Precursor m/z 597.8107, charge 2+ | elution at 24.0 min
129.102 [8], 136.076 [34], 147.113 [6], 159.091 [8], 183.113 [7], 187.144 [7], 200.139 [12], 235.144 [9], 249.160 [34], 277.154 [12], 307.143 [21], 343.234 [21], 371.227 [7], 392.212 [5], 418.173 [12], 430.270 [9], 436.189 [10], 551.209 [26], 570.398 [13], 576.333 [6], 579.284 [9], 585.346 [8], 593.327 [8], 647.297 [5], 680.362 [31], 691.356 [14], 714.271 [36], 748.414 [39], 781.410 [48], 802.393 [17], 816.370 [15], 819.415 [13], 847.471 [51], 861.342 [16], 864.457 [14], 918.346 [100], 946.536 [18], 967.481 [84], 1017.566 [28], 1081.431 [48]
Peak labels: 147.113: y1 | 343.234: y3 | 430.270: y4 | 593.327: y5 | 680.362: y6 | 781.410: y7 | 967.481: y8 | 129.102: y1-18 | 200.139: a2 | 136.076: immonium Y | 159.091: immonium W
Proposed sequence: QVWTSYSPVK, 99%
Modified residues: none
Monoisotopic mass: 1193.6081 Da
Mass error: -1.0 ppm
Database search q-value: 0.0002
Observed mass: 1193.607 Da
Further peaks fit a co-eluting peptide: IYGFYDEC(cam)K, 2+, precursor 597.76. Ions: 277.154: b2 | 307.143: y2 | 436.189: y3 | 551.209: y4 | 861.342: y6 | 1081.431: y8

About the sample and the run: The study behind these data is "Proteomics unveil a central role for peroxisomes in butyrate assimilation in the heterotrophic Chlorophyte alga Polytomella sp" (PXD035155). The sample originates from Polytomella sp. SAG 198.80. Experimental condition: strain: SAG 198.80; material: cells; medium: HBP medium with butyrate (1 gC/L); time: exponential growth phase. Protein digestion was performed with trypsin. Note that the instrument was Q Exactive HF.